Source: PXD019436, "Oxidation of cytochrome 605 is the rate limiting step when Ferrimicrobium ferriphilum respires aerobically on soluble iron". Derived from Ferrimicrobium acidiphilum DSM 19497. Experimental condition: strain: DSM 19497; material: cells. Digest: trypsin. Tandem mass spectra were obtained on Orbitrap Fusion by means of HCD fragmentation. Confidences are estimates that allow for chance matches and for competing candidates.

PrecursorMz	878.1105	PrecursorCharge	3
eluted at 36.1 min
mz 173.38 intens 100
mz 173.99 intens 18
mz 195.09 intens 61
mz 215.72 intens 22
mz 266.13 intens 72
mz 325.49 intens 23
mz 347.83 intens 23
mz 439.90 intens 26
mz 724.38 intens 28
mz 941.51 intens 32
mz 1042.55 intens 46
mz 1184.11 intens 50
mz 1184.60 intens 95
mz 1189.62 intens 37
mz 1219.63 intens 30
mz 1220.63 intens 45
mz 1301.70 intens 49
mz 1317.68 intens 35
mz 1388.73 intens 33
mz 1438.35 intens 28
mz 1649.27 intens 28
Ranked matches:
#1 GHAPVYVASFQSAQFTTAQ[Deamidated]HALTAK	80%
Observed mass: 2631.310 Da
Ions assigned: 941.51: y9, 1042.55: y10, 1189.62: y11, 1317.68: y12, 1388.73: y13, 1184.11: y22++, 1219.63: y23++, 195.09: b2, 266.13: b3, 724.38: b7